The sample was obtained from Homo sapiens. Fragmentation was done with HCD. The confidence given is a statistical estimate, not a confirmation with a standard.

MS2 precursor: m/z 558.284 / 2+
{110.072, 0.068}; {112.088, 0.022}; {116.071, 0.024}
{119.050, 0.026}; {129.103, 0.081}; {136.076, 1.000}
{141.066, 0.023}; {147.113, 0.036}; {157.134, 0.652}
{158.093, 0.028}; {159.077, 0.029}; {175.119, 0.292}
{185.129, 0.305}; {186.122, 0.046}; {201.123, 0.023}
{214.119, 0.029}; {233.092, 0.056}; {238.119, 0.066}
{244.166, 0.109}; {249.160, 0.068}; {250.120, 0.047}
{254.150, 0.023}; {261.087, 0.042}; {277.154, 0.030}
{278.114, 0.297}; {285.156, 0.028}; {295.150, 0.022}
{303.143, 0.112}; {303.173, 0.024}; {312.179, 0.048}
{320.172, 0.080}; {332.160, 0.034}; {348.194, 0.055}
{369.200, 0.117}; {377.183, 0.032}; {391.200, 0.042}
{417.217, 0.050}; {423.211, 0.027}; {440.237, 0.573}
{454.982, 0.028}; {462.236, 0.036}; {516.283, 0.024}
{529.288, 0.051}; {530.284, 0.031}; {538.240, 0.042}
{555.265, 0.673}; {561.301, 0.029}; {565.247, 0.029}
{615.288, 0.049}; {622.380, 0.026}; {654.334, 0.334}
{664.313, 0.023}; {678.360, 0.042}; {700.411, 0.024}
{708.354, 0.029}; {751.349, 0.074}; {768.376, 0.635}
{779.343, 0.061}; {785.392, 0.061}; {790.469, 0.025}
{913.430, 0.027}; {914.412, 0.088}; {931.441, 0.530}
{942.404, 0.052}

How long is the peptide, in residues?
It has 10 residues.

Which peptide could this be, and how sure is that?
ALYNVDAGHR
Confidence: firm

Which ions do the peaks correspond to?
Imm-H: 110.072
Imm-R-NH3: 112.088
Imm-Y: 136.076
a2: 157.134
y1-NH3: 158.093
y1: 175.119
b2: 185.129
internal NV-CO: 186.122
internal NV: 214.119
internal LY-CO: 249.160
internal YN-CO: 250.120
internal LY: 277.154
internal YN: 278.114
y2-NH3: 295.150
y2: 312.179
b3: 348.194
y3: 369.200
internal YNV: 377.183
internal LYN: 391.200
y4-NH3: 423.211
y4: 440.237
b4: 462.236
y5-NH3: 538.240
y5: 555.265
b5: 561.301
y6: 654.334
y7-NH3: 751.349
y7: 768.376
y8-H2O: 913.430
y8-NH3: 914.412
y8: 931.441

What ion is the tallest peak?
m/z 136.076 is assigned as Imm-Y, that is, the immonium ion of tyrosine.

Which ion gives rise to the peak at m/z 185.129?
m/z 185.129: b2, the first 2 residues (AL), charge 1+.